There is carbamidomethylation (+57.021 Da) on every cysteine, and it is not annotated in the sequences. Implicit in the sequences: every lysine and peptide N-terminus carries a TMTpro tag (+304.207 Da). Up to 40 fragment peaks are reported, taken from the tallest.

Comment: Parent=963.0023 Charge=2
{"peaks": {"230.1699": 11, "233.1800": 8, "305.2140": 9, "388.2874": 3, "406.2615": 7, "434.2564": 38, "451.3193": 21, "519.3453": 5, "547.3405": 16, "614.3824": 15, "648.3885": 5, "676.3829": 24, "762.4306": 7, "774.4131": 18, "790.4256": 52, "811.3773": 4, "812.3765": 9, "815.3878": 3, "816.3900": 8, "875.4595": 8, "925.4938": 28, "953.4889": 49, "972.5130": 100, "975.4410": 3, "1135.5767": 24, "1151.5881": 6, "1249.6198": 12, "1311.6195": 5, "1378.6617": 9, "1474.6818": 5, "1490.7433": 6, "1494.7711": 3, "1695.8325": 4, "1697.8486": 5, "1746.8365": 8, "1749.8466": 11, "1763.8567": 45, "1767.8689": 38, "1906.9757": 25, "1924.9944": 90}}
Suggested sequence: EIENYPTCYK - near certain
Modifications: only the fixed ones
Share of listed intensity explained: 74%
Backbone bonds with an ion: 9 of 9
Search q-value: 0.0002
Stretches of unproven order: none
Assigned peaks:
| m/z | ion |
|---|---|
| 305.2140 | tag ion |
| 406.2615 | a1+ |
| 434.2564 | b1+ |
| 451.3193 | y1+ |
| 519.3453 | a2+ |
| 547.3405 | b2+ |
| 614.3824 | y2+ |
| 648.3885 | a3+ |
| 676.3829 | b3+ |
| 762.4306 | a4+ |
| 774.4131 | y3+ |
| 790.4256 | b4+ |
| 875.4595 | y4+ |
| 925.4938 | a5+ |
| 953.4889 | b5+ |
| 972.5130 | y5+ |
| 1135.5767 | y6+ |
| 1151.5881 | b7+ |
| 1249.6198 | y7+ |
| 1311.6195 | b8+ |
| 1378.6617 | y8+ |
| 1474.6818 | b9+ |
| 1924.9944 | parent+ |

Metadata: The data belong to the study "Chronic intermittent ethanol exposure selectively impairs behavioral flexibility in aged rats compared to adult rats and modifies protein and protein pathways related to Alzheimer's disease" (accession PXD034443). The sample was prepared from Rattus norvegicus. The sample: material: hippocampus; time: aged (70 weeks old at start); tmt mix: ethanol gavage and water gavage rats; fraction: 21. Digestion enzyme: trypsin. Acquired on Q Exactive HF.